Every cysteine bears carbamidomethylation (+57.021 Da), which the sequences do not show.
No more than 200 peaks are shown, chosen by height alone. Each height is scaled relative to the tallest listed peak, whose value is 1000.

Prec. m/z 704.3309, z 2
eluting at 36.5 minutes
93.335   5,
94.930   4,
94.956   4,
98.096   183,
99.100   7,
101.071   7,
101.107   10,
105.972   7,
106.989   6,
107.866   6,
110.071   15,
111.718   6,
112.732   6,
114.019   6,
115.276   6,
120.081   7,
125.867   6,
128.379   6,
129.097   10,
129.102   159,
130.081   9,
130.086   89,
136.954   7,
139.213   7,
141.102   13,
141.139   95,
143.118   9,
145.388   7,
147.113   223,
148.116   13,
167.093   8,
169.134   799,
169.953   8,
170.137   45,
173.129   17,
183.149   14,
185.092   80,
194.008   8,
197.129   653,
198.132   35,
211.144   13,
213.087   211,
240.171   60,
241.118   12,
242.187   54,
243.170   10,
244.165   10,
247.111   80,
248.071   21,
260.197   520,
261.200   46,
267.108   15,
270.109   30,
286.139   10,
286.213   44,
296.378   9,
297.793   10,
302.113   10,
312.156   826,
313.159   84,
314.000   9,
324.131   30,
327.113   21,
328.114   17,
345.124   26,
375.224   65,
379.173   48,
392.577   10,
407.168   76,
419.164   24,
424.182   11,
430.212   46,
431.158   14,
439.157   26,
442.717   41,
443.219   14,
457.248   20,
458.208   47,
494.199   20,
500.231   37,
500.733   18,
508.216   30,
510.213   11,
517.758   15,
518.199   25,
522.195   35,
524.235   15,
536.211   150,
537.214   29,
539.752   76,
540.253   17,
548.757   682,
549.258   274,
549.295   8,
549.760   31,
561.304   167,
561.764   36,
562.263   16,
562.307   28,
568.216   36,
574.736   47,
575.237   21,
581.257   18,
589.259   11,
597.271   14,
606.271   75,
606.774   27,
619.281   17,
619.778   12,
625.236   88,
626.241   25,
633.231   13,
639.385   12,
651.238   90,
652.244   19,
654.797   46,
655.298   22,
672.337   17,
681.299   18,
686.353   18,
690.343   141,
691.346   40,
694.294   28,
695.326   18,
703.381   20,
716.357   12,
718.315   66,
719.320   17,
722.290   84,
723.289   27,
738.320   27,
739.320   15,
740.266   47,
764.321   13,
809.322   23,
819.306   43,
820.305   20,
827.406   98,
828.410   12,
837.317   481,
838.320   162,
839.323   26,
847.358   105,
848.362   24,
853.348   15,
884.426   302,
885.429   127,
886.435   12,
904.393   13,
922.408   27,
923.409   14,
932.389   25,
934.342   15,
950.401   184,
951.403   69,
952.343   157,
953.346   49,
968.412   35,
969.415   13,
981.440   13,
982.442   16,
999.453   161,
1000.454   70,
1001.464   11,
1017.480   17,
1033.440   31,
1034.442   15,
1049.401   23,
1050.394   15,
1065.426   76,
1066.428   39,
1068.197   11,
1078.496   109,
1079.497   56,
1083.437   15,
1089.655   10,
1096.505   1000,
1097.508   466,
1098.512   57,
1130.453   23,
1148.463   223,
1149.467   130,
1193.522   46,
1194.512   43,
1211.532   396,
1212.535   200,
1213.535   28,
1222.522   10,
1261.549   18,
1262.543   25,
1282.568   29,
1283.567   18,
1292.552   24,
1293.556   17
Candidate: [Delta:H(2)C(2)]-VADPDGHEWDLK (prob. 70%)
Neutral mass: 1406.647 Da
Interpreted peaks:
1096.505 → y9
312.156 → b3
169.134 → a2
548.757 → y9^2
197.129 → b2
260.197 → y2
1097.508 → y9 13C
1211.532 → y10
884.426 → y7
549.258 → y9^2 13C
1148.463 → b10
147.113 → y1
213.087 → int(DP)
1212.535 → y10 13C
98.096 → a1
561.304 → y4
999.453 → y8
129.102 → y1-H2O
536.211 → int(PDGHE)
690.343 → y5
1149.467 → b10 13C
885.429 → y7 13C
1078.496 → y9-H2O
847.358 → b8
827.406 → y6
130.086 → y1-NH3
313.159 → b3 13C
722.290 → int(PDGHEW)
185.092 → int(DP-CO)
407.168 → int(PDGH)
539.752 → y9-H2O^2
606.271 → y10^2
1000.454 → y8 13C
718.315 → b7
375.224 → y3
1098.512 → y9 13C2
1079.497 → y9-H2O 13C
242.187 → y2-H2O
574.736 → b10^2
1193.522 → y10-H2O
261.200 → y2 13C
170.137 → a2 13C
442.717 → y7^2
691.346 → y5 13C
500.231 → y8^2
568.216 → int(HEWD)
198.132 → b2 13C
1033.440 → b9
549.760 → y9^2 13C2
508.216 → b9-H2O^2
324.131 → int(GHE)
270.109 → int(PDG)
537.214 → int(PDGHE) 13C
1282.568 → y11
1213.535 → y10 13C2
562.307 → y4 13C
723.289 → int(PDGHEW) 13C
606.774 → y10^2 13C
439.157 → int(DGHE)
1262.543 → b11 13C
848.362 → b8 13C
1130.453 → b10-H2O
575.237 → b10^2 13C
1283.567 → y11 13C
581.257 → b6
1261.549 → b11
500.733 → y8^2 13C
695.326 → parent-H2O^2
672.337 → y5-H2O
719.320 → b7 13C
328.114 → int(DPD)
540.253 → y9-H2O^2 13C
982.442 → y8-H2O 13C
110.071 → imm(H)
1034.442 → b9 13C
267.108 → int(HE)
524.235 → b5
443.219 → y7^2 13C
597.271 → y10-H2O^2
431.158 → int(EWD)
981.440 → y8-H2O
148.116 → y1 13C
828.410 → y6 13C
886.435 → y7 13C2
1001.464 → y8 13C2
510.213 → int(GHEW)
424.182 → b8^2
101.107 → imm(K)
243.170 → y2-NH3
302.113 → int(WD)
99.100 → a1 13C

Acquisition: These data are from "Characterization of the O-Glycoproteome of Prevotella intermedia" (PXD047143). Origin (species): Prevotella intermedia ATCC 25611 = DSM 20706. Sample details: strain: ATCC 25611. The proteins underwent trypsin digestion. The mass spectrometer used for acquisition was Orbitrap Fusion Lumos.